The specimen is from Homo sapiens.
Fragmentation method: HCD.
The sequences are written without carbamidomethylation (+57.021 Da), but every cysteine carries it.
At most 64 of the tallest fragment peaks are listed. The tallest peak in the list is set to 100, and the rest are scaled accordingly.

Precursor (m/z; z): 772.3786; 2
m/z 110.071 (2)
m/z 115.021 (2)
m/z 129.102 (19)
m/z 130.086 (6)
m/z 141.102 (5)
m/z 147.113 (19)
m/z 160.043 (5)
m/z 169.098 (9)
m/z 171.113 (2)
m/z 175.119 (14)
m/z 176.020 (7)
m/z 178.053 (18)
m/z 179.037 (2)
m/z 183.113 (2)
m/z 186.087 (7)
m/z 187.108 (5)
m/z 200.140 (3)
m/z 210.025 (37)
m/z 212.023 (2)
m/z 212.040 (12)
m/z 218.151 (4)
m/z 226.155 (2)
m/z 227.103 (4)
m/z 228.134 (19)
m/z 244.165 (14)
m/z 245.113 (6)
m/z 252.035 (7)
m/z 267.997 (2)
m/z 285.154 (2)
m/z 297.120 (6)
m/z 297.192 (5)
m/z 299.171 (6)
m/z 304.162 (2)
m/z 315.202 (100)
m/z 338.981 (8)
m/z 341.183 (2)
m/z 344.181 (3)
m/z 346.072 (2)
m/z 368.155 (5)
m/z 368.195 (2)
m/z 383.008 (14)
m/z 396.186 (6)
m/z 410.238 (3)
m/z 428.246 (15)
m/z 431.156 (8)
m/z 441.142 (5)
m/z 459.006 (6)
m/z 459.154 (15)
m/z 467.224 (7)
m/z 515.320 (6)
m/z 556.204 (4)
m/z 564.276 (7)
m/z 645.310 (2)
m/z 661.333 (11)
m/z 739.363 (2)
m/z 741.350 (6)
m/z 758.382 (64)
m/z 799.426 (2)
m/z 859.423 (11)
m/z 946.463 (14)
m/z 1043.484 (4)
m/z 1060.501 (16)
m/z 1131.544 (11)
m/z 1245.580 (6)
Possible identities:
1. GAVANANSTPPPYER (confidence 0.99)
PTMs: none | Chemical formula: C66H102N20O23 | Error: -0.0 ppm | Share of listed intensity explained: 33% | Protein match: RNA-binding protein 14 (RBM14, Q96PK6) | Observed mass: 1542.743 Da
What each peak is: 175.119 is y1; 304.162 is y2; 467.224 is y3; 564.276 is y4; 661.333 is y5; 758.382 is y6; 859.423 is y7; 946.463 is y8; 1060.501 is y9; 1131.544 is y10; 1245.580 is y11; 228.134 is b3; 299.171 is b4; 741.350 is y6-NH3; 1043.484 is y9-NH3; 396.186 is b5-NH3; 200.140 is a3; 285.154 is internal VAN